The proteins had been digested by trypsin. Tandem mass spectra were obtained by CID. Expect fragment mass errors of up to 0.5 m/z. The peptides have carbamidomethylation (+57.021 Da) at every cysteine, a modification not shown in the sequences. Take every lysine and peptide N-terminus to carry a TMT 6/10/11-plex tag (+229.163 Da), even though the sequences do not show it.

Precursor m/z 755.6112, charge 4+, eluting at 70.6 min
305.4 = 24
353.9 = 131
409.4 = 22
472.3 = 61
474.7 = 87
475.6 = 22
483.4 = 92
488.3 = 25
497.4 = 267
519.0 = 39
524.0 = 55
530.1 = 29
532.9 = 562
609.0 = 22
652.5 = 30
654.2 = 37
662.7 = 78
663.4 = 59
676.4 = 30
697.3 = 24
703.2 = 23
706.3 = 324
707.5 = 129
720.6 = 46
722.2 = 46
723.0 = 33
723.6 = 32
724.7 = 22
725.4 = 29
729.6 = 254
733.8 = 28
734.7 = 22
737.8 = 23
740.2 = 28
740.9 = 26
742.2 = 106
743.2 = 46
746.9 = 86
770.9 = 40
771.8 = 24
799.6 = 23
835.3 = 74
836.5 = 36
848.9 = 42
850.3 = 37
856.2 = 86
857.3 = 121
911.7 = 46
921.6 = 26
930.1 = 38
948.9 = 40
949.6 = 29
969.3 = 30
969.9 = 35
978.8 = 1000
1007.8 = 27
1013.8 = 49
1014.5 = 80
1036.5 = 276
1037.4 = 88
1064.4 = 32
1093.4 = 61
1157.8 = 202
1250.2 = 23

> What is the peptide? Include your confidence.
VSNPDNHAPYSEGDEDDLEPHAIIR (high)

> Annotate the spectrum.
y_6^2 353.9; y_4 472.3; y_8^2 474.7; b_7^2 497.4; b_3 530.1; b_8^2 532.9; b_10^2 662.7; y_6 706.3; y_6 isotope 707.5; y_13^2 740.2; b_5 742.2; b_5 isotope 743.2; b_12^2 770.9; y_7 835.3; y_7 isotope 836.5; b_6 856.2; b_14^2 857.3; b_16^2 or y_17^2 978.8; y_18^2 1013.8; b_17^2 1036.5; b_8 1064.4; b_19^2 1157.8